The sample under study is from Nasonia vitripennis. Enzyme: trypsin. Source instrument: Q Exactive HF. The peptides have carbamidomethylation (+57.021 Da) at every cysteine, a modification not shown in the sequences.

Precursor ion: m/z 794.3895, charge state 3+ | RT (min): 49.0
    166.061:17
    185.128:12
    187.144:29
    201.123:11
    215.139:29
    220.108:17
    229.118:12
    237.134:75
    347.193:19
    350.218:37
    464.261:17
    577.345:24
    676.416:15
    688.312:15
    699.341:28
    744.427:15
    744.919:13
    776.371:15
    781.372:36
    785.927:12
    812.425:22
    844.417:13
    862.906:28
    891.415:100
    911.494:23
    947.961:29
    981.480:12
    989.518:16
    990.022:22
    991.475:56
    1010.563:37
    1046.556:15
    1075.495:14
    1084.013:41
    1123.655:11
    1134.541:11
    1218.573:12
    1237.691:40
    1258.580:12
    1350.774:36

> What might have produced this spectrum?
LTGQSLGYGFVNYHRPEDAEK
Certainty: 0.99

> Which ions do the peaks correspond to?
187.144: a2 | 201.123: SL internal | 215.139: b2 | 347.193: y3 | 688.312: y6 | 781.372: y13^2+ | 844.417: y7 | 862.906: y14^2+ | 891.415: y15^2+ | 947.961: y16^2+ | 981.480: y8 | 991.475: y17^2+ | 1075.495: y19-NH3^2+ | 1084.013: y19^2+ | 1134.541: y20^2+ | 1258.580: y10

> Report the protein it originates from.
RRM domain-containing protein (A0A7M7Q3V2), residues 82 to 102 (other genes whose proteins hold it: 11).

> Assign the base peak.
It is y15^2+ at m/z 891.415: the last 15 residues (GYGFVNYHRPEDAEK), charge 2+.